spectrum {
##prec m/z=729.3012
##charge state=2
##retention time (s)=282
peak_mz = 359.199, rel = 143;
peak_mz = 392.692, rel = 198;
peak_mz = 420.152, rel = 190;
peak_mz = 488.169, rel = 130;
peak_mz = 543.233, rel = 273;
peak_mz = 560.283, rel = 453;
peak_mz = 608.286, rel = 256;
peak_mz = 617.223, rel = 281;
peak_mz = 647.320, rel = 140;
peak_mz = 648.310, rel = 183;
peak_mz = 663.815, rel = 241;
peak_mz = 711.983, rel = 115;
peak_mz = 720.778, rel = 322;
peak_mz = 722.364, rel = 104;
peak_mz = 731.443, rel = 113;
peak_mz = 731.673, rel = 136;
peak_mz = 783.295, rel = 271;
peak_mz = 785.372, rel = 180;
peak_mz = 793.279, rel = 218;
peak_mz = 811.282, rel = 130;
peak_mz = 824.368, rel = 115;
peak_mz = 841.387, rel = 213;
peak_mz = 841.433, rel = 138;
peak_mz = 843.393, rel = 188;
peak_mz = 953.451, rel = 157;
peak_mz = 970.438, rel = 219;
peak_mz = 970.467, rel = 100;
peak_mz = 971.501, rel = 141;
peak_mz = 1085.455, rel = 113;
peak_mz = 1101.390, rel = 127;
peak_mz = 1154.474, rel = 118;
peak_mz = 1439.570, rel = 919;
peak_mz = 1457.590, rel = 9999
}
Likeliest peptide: NEEDEGHSNSSPR
Confidence: 0.99
Competing matches: none found
PTMs: none
Elemental formula: C55H84N20O27
Calculated monoisotopic mass: 1456.5815 Da
Share of listed intensity explained: 78%
Bond coverage: 7 of 12
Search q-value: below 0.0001
Taxon: Homo sapiens
Neutral mass: 1456.588 Da
What each peak is:
parent+: 1457.59
y5+: 560.28
parent-NH3++: 720.78
y10++: 543.23
a7+: 783.30
y9+: 970.44
b7-H2O+: 793.28
y8+: 841.39
y7++: 392.69
y3+: 359.20
y6+: 647.32
b4+: 488.17
b7+: 811.28
y8-NH3+: 824.37
y10+: 1085.46

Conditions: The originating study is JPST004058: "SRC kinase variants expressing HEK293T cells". Origin (species): Homo sapiens. Conditions of this sample: strain: HEK293T; material: cell lysate; extract: TiO2 phosphopeptide enrichment; genotype: GFP only (control). Digested with trypsin.